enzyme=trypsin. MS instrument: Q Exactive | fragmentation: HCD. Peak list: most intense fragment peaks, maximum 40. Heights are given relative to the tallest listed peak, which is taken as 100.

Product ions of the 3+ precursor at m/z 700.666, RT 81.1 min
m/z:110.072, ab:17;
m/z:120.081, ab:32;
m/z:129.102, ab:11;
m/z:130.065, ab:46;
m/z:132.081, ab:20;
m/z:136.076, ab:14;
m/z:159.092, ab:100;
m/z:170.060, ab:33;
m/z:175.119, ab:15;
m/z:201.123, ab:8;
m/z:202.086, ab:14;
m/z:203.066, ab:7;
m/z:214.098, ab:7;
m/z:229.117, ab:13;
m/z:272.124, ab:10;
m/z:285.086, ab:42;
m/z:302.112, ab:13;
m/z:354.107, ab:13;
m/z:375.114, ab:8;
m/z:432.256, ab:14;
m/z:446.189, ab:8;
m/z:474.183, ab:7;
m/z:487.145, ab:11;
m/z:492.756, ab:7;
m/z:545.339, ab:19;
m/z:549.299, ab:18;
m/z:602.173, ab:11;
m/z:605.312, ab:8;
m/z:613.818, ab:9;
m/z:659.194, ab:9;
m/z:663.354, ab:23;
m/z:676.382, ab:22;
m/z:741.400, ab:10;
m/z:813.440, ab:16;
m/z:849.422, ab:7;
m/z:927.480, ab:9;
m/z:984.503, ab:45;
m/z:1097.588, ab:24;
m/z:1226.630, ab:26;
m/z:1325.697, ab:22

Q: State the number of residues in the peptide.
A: It has 19 residues.

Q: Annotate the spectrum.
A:
110.07 Imm-H
159.09 Imm-W
175.12 y1
201.12 internal LS
203.07 internal DS
229.12 internal VE
272.12 internal DGV
302.11 b2
375.11 internal SDDG
432.26 y4
492.76 y9++
545.34 y5
549.30 y10++
613.82 y11++
663.35 y12++
676.38 y6
741.40 y14++
813.44 y7
927.48 y8
984.50 y9
1097.59 y10
1226.63 y11
1325.70 y12

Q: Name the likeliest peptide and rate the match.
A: WDSDDGVVELGNHMLSGLR [0.99]

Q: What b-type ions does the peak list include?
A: b2.

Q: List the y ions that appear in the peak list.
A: y1, y4, y5, y6, y7, y8, y9, y10, y11, y12 and y14.